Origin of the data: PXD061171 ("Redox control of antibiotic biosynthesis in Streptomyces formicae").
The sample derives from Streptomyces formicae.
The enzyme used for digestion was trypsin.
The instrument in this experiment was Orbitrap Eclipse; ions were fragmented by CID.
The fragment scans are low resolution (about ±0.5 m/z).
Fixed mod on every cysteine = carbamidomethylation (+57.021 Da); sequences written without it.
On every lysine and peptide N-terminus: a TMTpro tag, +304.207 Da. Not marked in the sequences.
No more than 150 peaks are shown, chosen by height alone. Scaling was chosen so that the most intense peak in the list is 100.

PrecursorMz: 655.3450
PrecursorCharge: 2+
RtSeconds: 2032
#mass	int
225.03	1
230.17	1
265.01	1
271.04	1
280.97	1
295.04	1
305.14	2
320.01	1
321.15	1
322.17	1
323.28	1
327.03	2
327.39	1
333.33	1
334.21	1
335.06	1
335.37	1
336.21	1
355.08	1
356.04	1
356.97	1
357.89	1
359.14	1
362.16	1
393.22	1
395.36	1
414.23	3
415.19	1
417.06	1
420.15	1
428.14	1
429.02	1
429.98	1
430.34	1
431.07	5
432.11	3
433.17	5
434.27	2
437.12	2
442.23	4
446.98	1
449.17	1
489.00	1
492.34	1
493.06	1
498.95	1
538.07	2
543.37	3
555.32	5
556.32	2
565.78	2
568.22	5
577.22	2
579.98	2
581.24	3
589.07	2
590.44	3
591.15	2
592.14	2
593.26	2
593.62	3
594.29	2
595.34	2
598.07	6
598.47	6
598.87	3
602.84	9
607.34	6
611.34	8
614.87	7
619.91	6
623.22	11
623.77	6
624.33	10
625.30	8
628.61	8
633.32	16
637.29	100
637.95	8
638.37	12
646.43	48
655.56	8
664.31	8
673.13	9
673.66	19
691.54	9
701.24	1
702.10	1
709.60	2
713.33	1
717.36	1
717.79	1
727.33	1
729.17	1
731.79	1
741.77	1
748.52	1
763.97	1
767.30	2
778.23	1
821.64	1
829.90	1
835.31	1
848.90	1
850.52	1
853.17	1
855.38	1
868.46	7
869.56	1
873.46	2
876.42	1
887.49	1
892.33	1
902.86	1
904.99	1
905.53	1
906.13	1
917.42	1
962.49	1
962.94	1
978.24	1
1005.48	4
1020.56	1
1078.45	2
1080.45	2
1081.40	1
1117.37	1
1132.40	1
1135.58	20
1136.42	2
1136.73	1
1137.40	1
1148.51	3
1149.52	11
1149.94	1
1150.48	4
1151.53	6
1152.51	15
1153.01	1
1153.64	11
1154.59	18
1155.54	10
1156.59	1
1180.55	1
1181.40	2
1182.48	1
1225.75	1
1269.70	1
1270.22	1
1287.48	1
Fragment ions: 767.30 y6, 868.46 y7 +T, 442.23 b1 +H, 543.37 b2 +T, 873.46 b5 +TTQ, 1135.58 b7 +FD, 414.23 a1, 646.43 p-H2O(2+), 869.56 y7 M+1, 1136.42 b7 M+1
Ranked matches:
#1 HTTTQFDR [85%]
#2 something unlisted [15%]
Calculated monoisotopic mass: 1308.6747 Da; Intensity explained: 16%; Neutral mass: 1308.675 Da